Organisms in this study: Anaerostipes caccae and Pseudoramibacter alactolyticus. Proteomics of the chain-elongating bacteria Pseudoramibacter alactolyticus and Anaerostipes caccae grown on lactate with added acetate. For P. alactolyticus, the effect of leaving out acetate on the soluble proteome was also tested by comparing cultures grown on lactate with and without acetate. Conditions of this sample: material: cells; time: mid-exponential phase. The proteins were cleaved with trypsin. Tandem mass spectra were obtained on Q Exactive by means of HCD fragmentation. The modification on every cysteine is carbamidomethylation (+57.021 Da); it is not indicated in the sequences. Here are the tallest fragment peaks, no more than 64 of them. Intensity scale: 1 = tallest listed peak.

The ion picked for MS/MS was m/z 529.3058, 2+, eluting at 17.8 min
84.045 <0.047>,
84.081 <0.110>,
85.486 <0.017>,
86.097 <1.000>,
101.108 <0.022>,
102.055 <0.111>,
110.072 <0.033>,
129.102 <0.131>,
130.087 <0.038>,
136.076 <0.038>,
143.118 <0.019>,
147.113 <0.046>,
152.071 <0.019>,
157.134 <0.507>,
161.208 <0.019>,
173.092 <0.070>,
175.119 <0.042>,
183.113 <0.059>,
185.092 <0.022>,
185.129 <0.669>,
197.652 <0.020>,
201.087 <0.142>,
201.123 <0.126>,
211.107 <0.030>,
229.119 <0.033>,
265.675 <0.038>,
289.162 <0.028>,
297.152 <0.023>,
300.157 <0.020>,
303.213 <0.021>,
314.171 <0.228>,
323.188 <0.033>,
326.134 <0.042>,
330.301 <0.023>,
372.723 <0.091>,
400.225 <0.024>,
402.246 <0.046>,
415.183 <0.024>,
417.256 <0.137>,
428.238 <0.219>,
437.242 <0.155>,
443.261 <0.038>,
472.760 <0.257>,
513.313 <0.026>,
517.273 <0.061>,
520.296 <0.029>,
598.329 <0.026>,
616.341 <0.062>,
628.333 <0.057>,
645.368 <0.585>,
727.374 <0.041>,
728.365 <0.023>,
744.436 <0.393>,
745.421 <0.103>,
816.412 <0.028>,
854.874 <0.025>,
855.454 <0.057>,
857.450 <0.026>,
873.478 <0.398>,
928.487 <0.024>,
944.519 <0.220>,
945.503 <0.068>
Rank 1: LAEVDINRK (high)
Molecular formula: C45H80N14O15
Calculated monoisotopic mass: 1056.5928 Da
Error: +4.1 ppm
Explained intensity: 85%
Backbone bonds with an ion: 8 of 8
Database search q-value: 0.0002
Protein: Large ribosomal subunit protein bL20 (rplT, B0MJJ6)
Residues: 85-93
Order not fixed by the main ion series: none
Interpreted peaks: {"84.045": "E-H2O immonium", "84.081": "K-NH3 immonium", "86.097": "L/I immonium", "101.108": "K immonium", "102.055": "E immonium", "129.102": "y1-H2O", "130.087": "y1-NH3", "147.113": "y1", "157.134": "a2", "173.092": "internal AE-CO", "185.129": "b2", "201.087": "internal AE", "201.123": "internal EV-CO", "211.107": "internal EV-H2O", "229.119": "internal EV", "265.675": "y4 2+", "300.157": "internal AEV", "303.213": "y2", "314.171": "b3", "323.188": "y5 2+", "372.723": "y6 2+", "400.225": "y3-NH3", "415.183": "internal AEVD", "417.256": "y3", "428.238": "y7-H2O 2+", "437.242": "y7 2+", "472.760": "y8 2+", "513.313": "y4-NH3", "520.296": "p-H2O 2+", "628.333": "y5-NH3", "645.368": "y5", "744.436": "y6", "873.478": "y7", "944.519": "y8"}